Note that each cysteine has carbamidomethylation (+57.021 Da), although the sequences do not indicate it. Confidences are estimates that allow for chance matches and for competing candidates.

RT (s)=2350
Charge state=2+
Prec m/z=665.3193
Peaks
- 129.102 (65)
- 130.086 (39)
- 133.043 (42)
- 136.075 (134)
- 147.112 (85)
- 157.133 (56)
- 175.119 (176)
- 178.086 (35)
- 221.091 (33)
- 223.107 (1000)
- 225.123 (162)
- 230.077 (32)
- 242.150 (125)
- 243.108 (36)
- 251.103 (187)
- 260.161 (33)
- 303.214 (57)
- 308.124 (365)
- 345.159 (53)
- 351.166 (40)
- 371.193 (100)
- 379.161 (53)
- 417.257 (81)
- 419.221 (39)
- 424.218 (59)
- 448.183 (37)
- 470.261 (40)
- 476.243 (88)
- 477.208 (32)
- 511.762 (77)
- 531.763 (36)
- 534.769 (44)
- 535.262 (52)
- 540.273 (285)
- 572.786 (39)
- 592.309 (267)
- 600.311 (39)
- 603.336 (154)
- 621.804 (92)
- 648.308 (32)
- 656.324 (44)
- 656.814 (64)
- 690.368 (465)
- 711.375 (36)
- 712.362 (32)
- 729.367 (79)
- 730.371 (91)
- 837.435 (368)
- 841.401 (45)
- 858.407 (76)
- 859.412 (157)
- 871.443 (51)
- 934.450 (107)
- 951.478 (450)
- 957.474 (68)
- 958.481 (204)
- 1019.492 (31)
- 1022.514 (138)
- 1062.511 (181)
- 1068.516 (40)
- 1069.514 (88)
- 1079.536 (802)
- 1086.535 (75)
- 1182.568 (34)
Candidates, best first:
1) SYGANFSWNKR (prob. 0.99)
Modifications: none; Molecular formula: C60H84N18O17; Mass error: -1.6 ppm; Explained intensity: 67%; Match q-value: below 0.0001; Species: Homo sapiens; Observed mass: 1328.624 Da
Fragment assignments:
223.107: a2
1079.536: y9
690.368: y5
951.478: y7
837.435: y6
308.124: b3
540.273: y9++
251.103: b2
1062.511: y9-NH3
175.119: y1
603.336: y4
1022.514: y8
136.075: immonium Y
934.450: y7-NH3
621.804: y10++
476.243: y7++
417.257: y3
511.762: y8++
303.214: y2
379.161: b4
351.166: a4
419.221: y6++
243.108: internal-GAN
531.763: y9-NH3++
221.091: internal-YG

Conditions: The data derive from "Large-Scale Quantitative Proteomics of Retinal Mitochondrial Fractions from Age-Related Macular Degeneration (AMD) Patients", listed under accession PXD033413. The sample comes from Homo sapiens. Sample details: material: retinal pigment epithelium, organelle-enriched fraction; clinical group: early AMD (Minnesota Grading System stage 2). enzyme=trypsin. These spectra were measured on Orbitrap Fusion Lumos.